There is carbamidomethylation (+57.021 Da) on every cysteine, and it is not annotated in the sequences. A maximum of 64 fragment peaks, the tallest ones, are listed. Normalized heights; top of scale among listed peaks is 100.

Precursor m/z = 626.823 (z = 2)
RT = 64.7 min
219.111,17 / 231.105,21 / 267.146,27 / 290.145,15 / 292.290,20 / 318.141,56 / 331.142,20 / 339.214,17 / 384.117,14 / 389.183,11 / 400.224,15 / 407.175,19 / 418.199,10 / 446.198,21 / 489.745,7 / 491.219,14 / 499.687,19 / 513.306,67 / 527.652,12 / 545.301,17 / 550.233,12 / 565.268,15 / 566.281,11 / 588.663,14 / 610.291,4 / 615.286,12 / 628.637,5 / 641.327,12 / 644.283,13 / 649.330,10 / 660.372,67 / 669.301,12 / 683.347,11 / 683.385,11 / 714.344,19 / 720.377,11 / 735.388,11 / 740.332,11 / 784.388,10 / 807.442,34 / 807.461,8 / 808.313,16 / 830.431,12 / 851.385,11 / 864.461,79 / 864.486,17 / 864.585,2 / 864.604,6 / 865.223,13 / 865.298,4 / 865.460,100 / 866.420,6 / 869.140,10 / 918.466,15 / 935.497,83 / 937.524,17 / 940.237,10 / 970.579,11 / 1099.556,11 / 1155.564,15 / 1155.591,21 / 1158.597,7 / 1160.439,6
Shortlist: {"PGYAGFFPQLR": 0.99}
Modifications: none | Calculated monoisotopic mass: 1251.6400 Da | Intensity explained: 40% | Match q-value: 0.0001 | Precursor neutral mass: 1251.631 Da | Peptide ends: one end was not made by the enzyme | Stretches of unproven order: G2-Y3, P8-R11
Ion assignments: 513.306 is y_4 | 660.372 is y_5 | 807.442 is y_6 | 864.461 is y_7 | 935.497 is y_8 | 1155.591 is y_10 | 318.141 is b_3 | 389.183 is b_4 | 446.198 is b_5 | 740.332 is b_7 | 918.466 is y_8-NH3 | 290.145 is a_3

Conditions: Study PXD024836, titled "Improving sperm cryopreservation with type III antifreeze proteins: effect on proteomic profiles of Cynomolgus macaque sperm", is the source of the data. The sample: organism: Macaca fascicularis; material: sperm. Proteolytic enzyme: trypsin. Instrument: timsTOF Pro.